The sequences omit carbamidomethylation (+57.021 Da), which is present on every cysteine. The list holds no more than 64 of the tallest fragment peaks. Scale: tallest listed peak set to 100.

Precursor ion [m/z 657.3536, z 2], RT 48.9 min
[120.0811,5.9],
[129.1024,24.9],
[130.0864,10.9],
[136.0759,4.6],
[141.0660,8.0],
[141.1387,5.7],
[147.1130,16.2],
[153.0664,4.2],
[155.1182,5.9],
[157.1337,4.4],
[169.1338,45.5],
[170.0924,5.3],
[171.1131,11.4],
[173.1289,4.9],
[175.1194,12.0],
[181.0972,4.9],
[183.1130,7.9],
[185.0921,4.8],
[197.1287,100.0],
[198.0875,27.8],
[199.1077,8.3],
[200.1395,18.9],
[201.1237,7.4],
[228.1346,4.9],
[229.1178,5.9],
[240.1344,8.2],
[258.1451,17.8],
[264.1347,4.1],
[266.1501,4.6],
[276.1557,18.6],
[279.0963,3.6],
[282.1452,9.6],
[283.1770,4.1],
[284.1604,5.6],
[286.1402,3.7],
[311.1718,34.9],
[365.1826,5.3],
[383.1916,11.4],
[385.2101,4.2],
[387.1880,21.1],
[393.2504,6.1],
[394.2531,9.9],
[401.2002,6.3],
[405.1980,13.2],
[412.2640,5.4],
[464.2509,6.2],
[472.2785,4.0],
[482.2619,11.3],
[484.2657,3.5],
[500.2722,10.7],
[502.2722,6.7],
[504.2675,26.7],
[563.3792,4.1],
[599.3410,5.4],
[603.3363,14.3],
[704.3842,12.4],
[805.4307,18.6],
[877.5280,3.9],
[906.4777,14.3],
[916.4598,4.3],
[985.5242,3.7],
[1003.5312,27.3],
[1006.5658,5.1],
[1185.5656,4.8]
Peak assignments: b2 (197.1287), a2 (169.1338), b3 (311.1718), y9 (1003.5312), y4 (504.2675), y1-H2O (129.1024), y3-H2O (387.1880), y2 (276.1557), y7 (805.4307), y2-H2O (258.1451), y1 (147.1130), y5 (603.3363), y8 (906.4777), y3 (405.1980), y6 (704.3842), PT-CO internal (171.1131), y1-NH3 (130.0864), PTTTV internal (500.2722), PT internal (199.1077), TV-H2O internal (183.1130), TV internal (201.1237), y9++ (502.2722), PTTT internal (401.2002), VE internal (229.1178), PTTTVV internal (599.3410), TV-CO internal (173.1289), PT-H2O internal (181.0972), a3 (283.1770), y9-H2O (985.5242)
Proposed sequence: [Delta:H(2)C(2)]-LGNPTTTVVEEK
Assignment confidence: probable
Runners-up: none
PTMs: an acetaldehyde adduct on the N-terminus
Precursor mass error: +4.0 ppm
Bond coverage: 10 of 11
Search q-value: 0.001
Measured neutral mass: 1312.693 Da
Order not fixed by the main ion series: L1-G2

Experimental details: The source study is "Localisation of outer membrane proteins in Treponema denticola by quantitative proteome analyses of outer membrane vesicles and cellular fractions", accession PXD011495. Organism of origin: Treponema denticola ATCC 35405. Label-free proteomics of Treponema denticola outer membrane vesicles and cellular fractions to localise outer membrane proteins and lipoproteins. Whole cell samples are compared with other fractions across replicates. The sample: strain: ATCC 35405. Proteins were cut into peptides with trypsin. Mass spectrometer: Q Exactive. Fragmentation method: HCD.